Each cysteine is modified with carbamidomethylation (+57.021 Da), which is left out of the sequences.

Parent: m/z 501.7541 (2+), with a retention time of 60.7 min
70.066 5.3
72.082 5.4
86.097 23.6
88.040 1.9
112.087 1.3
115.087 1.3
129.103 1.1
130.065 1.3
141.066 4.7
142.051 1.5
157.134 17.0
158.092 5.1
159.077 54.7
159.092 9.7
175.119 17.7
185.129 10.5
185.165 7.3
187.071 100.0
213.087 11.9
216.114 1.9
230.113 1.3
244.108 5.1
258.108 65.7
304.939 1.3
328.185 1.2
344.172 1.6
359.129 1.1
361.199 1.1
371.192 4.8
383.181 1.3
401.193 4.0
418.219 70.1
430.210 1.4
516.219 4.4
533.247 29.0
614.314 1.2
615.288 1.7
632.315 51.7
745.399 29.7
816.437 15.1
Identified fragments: 175.119 y(1), 361.199 y(2), 418.219 y(3), 533.247 y(4), 632.315 y(5), 745.399 y(6), 816.437 y(7), 187.071 b(2), 258.108 b(3), 371.192 b(4), 158.092 y(1)-NH3, 344.172 y(2)-NH3, 401.193 y(3)-NH3, 516.219 y(4)-NH3, 615.288 y(5)-NH3, 88.040 a(1), 159.077 a(2), 230.113 a(3), 157.134 int AL-CO, 185.129 int AL, 216.114 int GW-CO, 244.108 int GW, 328.185 int LVD, 72.082 immonium V, 86.097 immonium L/I, 112.087 immonium R-NH3, 159.092 immonium W
Suggested sequence: DAALVDGWR (prob. 99%)
Calculated mass: 1001.4930 Da; Matched intensity: 93%; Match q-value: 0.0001; Species: Dreissena polymorpha; Measured neutral mass: 1001.494 Da

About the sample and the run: Source organism: Dreissena polymorpha. Proteins were cut into peptides with trypsin. Spectra from Q Exactive HF.